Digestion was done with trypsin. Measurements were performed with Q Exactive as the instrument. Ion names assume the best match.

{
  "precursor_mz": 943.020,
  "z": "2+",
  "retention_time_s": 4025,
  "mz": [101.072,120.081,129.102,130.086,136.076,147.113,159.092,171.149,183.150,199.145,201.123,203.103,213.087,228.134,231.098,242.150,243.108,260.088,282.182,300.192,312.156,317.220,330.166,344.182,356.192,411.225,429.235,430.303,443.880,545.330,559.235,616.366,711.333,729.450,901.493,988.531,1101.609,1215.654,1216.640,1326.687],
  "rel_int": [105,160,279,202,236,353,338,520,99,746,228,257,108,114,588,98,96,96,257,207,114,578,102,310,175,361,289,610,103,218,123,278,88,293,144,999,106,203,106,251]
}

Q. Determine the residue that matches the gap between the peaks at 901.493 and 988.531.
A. It works out to 87.038, which fits serine (S) (residue mass 87.032).

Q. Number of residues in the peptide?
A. 18 residues long.

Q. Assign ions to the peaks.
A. y1 (147.113), y3 (317.220), y4 (430.303), y5 (545.330), y6 (616.366), y7 (729.450), y9 (901.493), y10 (988.531), y11 (1101.609), y12 (1215.654), b2 (199.145), b3 (300.192), b4 (429.235), y1-H2O (129.102), y1-NH3 (130.086), y13-NH3 (1326.687), b3-H2O (282.182), b4-H2O (411.225), a2 (171.149), VT internal (201.123), TE-CO internal (203.103), TE-H2O internal (213.087), NI internal (228.134), TE internal (231.098), IQ internal (242.150), QN internal (243.108), SGD internal (260.088), VTE-H2O internal (312.156), VTE internal (330.166), TEI internal (344.182), IQN internal (356.192), immonium Q (101.072)

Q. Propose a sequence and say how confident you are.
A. VVTEIQNISGDIADIGLK
How sure: confident